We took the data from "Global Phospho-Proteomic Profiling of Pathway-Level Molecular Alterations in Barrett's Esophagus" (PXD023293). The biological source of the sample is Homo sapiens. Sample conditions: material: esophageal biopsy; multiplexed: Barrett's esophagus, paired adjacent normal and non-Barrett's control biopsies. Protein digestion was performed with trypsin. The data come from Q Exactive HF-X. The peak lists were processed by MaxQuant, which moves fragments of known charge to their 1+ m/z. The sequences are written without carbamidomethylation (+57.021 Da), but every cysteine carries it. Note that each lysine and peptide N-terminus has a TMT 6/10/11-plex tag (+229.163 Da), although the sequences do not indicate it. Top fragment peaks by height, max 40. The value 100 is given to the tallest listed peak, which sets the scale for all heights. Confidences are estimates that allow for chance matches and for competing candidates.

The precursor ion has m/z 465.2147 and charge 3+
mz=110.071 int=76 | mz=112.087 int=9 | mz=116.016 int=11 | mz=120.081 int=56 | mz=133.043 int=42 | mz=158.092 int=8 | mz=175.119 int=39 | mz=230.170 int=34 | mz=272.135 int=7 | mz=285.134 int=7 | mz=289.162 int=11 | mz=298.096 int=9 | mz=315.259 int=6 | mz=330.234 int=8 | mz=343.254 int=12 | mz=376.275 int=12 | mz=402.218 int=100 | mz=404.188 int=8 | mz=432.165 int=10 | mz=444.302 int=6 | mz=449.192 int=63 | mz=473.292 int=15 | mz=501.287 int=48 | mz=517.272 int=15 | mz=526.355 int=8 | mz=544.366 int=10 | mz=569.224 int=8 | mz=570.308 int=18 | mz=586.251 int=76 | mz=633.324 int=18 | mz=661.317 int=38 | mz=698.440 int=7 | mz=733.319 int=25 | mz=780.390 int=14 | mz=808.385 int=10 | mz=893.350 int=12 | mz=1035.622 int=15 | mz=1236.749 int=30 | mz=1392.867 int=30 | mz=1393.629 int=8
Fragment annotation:
  110.07 immonium H
  112.09 immonium R-NH3
  120.08 immonium F
  133.04 immonium C(cam)
  158.09 y1-NH3
  175.12 y1
  230.17 tag ion
  272.14 y2-NH3
  285.13 int. FH
  289.16 y2
  298.10 int. HC
  402.22 b2
  432.17 y3-NH3
  449.19 y3
  473.29 a3
  501.29 b3
  569.22 y4-NH3
  586.25 y4
  633.32 a4
  661.32 b4
  733.32 y5
  780.39 a5
  808.39 b5
  893.35 y6
  1393.63 precursor
Best hit: GDVCFHCNR
Reliability: secure, 99%
Modifications: only the fixed ones
Monoisotopic mass: 1392.6230 Da
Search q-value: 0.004
Cleavage: one end was not made by the enzyme